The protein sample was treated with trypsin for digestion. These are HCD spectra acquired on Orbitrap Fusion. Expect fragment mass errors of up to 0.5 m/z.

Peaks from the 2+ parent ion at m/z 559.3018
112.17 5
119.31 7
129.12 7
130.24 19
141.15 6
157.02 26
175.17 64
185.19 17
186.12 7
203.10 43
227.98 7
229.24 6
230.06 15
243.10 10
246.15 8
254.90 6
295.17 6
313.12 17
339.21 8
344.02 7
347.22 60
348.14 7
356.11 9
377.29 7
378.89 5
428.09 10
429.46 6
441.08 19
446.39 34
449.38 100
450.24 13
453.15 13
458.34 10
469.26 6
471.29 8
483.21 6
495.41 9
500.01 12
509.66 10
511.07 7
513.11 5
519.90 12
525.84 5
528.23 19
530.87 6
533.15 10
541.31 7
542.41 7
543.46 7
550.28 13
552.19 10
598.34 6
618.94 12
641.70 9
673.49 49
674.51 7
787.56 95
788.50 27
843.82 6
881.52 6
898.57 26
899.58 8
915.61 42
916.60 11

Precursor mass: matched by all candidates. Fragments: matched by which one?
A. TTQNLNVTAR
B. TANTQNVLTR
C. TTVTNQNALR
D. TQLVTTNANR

TTQNLNVTAR, candidate A. The b and y ions that match come to 9 for A, 1 for B, 4 for C and 3 for D.

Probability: 99%
Annotation: y1 or a2 175.17, b2-H2O 185.19, b2 203.10, y2-NH3 229.24, y2 246.15, y3 347.22, y4 446.39, y8-H2O++ 449.38, y8++ 458.34, y9-H2O++ 500.01, b5-NH3 541.31, y5-NH3 543.46, prec-H2O++ 550.28, y6 673.49, y6 iso1 674.51, y7 787.56, y7 iso1 788.50, y8-NH3 898.57, y8-NH3 iso1 899.58, y8 915.61, y8 iso1 916.60